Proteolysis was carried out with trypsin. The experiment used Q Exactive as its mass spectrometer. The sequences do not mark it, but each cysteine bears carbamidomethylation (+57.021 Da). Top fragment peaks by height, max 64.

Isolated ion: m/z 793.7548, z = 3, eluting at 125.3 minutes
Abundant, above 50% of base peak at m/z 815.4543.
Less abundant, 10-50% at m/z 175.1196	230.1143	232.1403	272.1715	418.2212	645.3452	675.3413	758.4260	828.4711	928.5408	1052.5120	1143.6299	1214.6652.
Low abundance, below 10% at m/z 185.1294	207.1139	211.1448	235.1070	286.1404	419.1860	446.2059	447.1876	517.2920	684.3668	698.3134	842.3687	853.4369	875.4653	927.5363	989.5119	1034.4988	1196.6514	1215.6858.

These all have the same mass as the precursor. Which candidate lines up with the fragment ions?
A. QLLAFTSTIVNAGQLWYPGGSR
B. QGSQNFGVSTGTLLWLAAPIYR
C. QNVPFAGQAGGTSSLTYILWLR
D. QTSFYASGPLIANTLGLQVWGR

Candidate D. How many b and y ions match? 2 for A, 1 for B, 1 for C and 14 for D.

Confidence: firm, 99%
Labelled peaks: 175.12 is y1, 232.14 is y2, 418.22 is y3, 517.29 is y4, 645.35 is y5, 758.43 is y6, 815.45 is y7, 928.54 is y8, 1143.63 is y10, 1214.67 is y11, 230.11 is b2, 698.31 is b6, 842.37 is b8, 1052.51 is b10, 1196.65 is y11-H2O, 446.21 is b4-H2O, 447.19 is b4-NH3, 1034.50 is b10-H2O, 185.13 is IA internal, 207.11 is SF-CO internal, 211.14 is PL internal, 235.11 is SF internal